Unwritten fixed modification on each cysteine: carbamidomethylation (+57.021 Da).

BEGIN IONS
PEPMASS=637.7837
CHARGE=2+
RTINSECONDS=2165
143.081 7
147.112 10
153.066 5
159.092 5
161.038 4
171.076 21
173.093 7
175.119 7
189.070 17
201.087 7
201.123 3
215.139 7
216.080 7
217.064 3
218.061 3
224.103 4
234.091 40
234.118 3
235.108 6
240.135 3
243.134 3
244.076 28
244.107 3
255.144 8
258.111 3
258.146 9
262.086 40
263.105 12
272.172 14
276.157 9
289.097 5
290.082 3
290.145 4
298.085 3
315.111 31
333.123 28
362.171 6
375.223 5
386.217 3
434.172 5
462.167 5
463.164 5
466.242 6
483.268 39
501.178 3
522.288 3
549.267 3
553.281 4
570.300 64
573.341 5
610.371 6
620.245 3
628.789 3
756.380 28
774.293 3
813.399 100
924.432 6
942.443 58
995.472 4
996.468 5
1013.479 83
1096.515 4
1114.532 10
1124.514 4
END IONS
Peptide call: CTAEGWSPNPR
Confidence: very high, 99%
Modified residues: only the fixed ones | Elemental formula: C53H79N17O18S | Calculated mass: 1273.5510 Da | Explained intensity: 76% | Protein's organism: Mus musculus | Neutral mass: 1273.553 Da
What each peak is: 159.092 [W immonium], 173.093 [int TA], 175.119 [y1], 201.087 [int AE], 234.091 [a2], 244.076 [b2-H2O], 244.107 [int GW], 255.144 [y2-NH3], 258.111 [int AEG], 262.086 [b2], 272.172 [y2], 315.111 [b3-H2O], 333.123 [b3], 386.217 [y3], 434.172 [a4], 462.167 [b4], 466.242 [y4-NH3], 483.268 [y4], 501.178 [b5-H2O], 570.300 [y5], 756.380 [y6], 774.293 [b7-H2O], 813.399 [y7], 924.432 [y8-H2O], 942.443 [y8], 995.472 [y9-H2O], 1013.479 [y9], 1096.515 [y10-H2O], 1114.532 [y10]

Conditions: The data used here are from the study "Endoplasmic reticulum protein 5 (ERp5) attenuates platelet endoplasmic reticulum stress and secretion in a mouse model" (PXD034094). The sample analysed here came from Mus musculus. Experimental condition: genotype: wild type; material: platelet releasate; treatment: thrombin 0.5 U/ml; time: 5 min; sex: male. Protein cleavage by trypsin. The mass spectrometer used was Q Exactive HF, with HCD as the fragmentation method.